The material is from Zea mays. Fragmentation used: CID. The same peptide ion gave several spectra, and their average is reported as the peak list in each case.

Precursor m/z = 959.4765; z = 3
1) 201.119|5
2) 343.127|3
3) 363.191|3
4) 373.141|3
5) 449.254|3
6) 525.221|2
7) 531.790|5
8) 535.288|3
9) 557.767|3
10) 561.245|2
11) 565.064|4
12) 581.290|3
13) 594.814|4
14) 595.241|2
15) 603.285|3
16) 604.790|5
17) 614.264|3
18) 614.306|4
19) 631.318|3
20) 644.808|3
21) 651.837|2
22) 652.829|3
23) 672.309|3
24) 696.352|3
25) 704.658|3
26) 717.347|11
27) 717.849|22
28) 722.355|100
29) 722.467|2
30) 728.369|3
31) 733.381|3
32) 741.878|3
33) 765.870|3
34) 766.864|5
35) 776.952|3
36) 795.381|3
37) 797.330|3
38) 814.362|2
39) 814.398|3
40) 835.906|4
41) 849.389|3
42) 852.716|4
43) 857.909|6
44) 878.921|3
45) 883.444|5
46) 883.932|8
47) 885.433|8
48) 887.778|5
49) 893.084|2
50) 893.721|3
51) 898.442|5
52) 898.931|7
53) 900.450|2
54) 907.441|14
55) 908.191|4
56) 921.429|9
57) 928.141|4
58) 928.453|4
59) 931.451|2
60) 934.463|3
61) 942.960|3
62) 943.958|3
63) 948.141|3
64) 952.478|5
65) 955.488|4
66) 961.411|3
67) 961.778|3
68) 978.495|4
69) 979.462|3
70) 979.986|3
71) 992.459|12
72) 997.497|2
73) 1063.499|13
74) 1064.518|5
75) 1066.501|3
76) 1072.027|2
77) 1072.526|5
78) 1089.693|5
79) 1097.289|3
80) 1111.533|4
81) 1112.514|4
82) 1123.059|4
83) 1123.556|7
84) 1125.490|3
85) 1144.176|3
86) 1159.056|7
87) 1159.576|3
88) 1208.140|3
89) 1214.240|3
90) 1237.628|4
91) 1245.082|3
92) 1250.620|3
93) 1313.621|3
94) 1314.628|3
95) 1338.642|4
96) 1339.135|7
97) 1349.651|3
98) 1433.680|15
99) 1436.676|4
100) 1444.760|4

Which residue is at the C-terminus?
It is arginine (R).

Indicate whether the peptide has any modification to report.
The answer is yes: carbamidomethylation on C24.

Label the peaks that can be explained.
201.119 (b2); 561.245 (b6); 604.790 (b12^2+); 614.264 (b7-18); 644.808 (b13-17^2+); 717.347 (b15^2+); 722.355 (y12^2+); 765.870 (b16^2+); 814.398 (b17^2+); 849.389 (b18-17^2+); 857.909 (b18^2+); 883.444 (y16^2+); 883.932 (y16^2+ 13C); 885.433 (b9); 898.442 (b19-18^2+); 898.931 (b19-17^2+); 907.441 (b19^2+); 921.429 (y6); 934.463 (b20-17^2+); 942.960 (b20^2+); 978.495 (b21^2+); 992.459 (y7); 1063.499 (y8); 1064.518 (y8 13C); 1111.533 (b11); 1123.059 (y20^2+); 1123.556 (y20^2+ 13C); 1237.628 (y23^2+); 1338.642 (y25^2+); 1339.135 (y25^2+ 13C); 1433.680 (b15)

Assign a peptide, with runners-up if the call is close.
SLSDASAPRPEPPGAPPSVAAWWC[Carbamidomethyl]TIR
How sure: 99%